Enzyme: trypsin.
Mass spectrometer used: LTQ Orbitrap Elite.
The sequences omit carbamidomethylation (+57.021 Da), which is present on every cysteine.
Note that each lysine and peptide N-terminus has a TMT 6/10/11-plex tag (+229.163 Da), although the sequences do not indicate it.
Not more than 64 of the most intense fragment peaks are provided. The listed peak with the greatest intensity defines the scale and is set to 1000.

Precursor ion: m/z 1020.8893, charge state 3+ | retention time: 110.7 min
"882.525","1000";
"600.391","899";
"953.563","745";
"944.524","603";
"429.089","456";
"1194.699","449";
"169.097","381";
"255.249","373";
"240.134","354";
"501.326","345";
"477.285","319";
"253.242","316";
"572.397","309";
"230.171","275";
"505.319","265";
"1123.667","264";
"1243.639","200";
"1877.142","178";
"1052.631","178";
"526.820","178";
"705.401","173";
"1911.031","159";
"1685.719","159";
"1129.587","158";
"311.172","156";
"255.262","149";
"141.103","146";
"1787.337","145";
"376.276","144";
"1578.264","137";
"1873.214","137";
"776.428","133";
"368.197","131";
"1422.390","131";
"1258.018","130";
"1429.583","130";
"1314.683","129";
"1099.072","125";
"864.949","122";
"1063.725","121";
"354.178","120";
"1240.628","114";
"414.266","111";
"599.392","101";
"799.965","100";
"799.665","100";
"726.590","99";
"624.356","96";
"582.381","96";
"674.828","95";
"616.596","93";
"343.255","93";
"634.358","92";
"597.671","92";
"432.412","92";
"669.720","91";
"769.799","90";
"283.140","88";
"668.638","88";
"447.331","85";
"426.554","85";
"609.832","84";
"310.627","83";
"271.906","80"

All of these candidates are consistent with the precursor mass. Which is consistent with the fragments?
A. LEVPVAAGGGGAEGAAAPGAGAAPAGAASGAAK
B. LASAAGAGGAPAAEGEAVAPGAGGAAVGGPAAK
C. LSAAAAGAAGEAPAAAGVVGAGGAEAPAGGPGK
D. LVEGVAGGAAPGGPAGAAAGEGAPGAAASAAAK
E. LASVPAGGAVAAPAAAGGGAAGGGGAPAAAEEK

Answer E: LASVPAGGAVAAPAAAGGGAAGGGGAPAAAEEK. Per candidate, the matched b and y ions number 2 for A, 3 for B, 3 for C, 2 for D and 16 for E.

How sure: 0.99
Ion assignments:
ion	m/z
y1+ +K	376.276
y2+ +E	505.319
y3+ +E	634.358
y4+ +A	705.401
y5+ +A	776.428
y7+ +PA	944.524
y12+	1243.639
y13+ +A	1314.683
b1+ +L	343.255
b3+ +AS	501.326
b4+ +V	600.391
b8+	882.525
b9+ +A	953.563
b10+ +V	1052.631
b11+ +A	1123.667
b12+ +A	1194.699
b4-H2O+	582.381
a4+	572.397
int. PA-CO	141.103
int. PA	169.097
int. AAP	240.134
int. PAGG	283.140
int. AAPA	311.172
int. PAGGA	354.178
whole tag	230.171